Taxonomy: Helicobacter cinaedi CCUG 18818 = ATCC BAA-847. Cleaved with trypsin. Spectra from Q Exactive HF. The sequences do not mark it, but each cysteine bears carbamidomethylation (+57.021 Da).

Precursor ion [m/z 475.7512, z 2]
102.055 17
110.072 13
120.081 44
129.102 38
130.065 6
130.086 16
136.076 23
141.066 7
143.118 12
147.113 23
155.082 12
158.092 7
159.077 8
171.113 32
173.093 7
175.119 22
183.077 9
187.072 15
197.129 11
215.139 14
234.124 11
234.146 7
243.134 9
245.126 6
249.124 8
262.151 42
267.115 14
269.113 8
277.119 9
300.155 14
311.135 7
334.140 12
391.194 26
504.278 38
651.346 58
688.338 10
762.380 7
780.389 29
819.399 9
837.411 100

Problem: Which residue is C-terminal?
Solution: R, that is, arginine.

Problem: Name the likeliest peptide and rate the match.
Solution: LGEFLESR (confident)

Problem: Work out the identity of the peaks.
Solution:
  102.06 imm(E)
  120.08 imm(F)
  143.12 a2+
  158.09 y1-NH3+
  159.08 internal GE-CO
  171.11 b2+
  175.12 y1+
  187.07 internal GE
  215.14 internal LE-CO
  243.13 internal LE
  245.13 y2-NH3+
  249.12 internal EF-CO
  262.15 y2+
  277.12 internal EF
  300.16 b3+
  334.14 internal GEF
  391.19 y3+
  504.28 y4+
  651.35 y5+
  762.38 y6-H2O+
  780.39 y6+
  819.40 y7-H2O+
  837.41 y7+

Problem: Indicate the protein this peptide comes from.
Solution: P-type Zn(2+) transporter (HCBAA847_0396, A0AAI8ML83), residues 218 to 225 (other genes whose proteins hold it: 1).